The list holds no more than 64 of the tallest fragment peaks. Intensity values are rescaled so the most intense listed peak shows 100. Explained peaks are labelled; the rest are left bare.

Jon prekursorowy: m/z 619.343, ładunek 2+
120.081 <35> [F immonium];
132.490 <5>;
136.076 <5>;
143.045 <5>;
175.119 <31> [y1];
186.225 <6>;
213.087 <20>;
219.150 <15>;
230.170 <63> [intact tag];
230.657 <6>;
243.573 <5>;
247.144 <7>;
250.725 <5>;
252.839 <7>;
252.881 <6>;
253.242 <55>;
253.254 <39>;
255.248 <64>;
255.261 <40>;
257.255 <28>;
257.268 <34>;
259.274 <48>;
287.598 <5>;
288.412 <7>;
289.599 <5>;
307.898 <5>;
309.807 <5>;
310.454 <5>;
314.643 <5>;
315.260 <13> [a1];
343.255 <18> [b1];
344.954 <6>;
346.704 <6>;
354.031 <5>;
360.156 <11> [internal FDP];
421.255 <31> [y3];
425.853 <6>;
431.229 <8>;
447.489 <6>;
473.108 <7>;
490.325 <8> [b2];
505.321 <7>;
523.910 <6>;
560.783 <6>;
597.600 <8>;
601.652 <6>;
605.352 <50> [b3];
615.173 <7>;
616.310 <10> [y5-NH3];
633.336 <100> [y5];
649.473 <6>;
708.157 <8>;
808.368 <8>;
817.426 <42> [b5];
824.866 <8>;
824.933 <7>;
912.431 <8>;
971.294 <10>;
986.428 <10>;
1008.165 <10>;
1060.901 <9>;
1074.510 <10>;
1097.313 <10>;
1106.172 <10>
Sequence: (+229.16)-LFDPDFVR (0.80)

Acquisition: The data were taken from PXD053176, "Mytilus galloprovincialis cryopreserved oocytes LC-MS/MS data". organism=Mytilus galloprovincialis. Recorded for this sample: material: oocytes; multiplexed conditions: seawater control, DMSO 1.5 M, ethylene glycol 1.5 M, each cryoprotectant with flash freezing or monitored slow freezing; fraction: 4. Cleavage enzyme: trypsin. The spectra were recorded on LTQ Orbitrap Elite.